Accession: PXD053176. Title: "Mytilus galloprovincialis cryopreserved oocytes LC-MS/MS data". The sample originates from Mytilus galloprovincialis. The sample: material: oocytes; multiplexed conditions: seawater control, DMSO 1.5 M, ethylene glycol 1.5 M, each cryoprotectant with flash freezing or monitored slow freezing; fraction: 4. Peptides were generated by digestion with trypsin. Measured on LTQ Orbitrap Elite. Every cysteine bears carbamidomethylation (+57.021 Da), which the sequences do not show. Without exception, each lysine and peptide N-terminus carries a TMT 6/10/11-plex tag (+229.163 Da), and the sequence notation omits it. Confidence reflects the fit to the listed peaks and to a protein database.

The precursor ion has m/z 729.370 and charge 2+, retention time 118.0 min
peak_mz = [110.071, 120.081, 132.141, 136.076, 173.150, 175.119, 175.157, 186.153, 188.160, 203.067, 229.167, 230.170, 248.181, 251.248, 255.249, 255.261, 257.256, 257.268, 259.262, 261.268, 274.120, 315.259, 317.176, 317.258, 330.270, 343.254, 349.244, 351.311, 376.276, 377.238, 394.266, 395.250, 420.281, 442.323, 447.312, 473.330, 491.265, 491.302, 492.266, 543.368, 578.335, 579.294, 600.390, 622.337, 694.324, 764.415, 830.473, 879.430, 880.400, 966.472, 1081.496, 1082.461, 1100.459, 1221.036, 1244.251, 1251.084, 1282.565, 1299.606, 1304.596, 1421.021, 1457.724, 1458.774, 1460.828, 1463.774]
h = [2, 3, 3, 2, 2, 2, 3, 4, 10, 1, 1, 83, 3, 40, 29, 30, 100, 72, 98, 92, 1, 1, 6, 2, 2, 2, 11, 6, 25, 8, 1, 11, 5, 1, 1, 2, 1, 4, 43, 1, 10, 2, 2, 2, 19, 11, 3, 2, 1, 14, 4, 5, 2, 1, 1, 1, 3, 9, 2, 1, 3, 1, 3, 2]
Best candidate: FN[Deamidated]SDWSDK (99%)
Theoretical neutral mass: 1456.7240 Da | Matched intensity: 30% | Neutral mass: 1456.725 Da | Residues whose order the peaks leave open: none
Fragment matches:
- Imm-F, 120.08
- tag ion, 230.17
- a(1)+, 349.24
- y(1)+, 376.28
- b(1)+, 377.24
- y(2)+, 491.30
- b(2)+, 492.27
- y(3)+, 578.34
- b(3)+, 579.29
- b(4)+, 694.32
- y(4)+, 764.42
- y(5)+, 879.43
- b(5)+, 880.40
- y(6)+, 966.47
- y(7)+, 1081.50
- b(7)+, 1082.46
- precursor+, 1457.72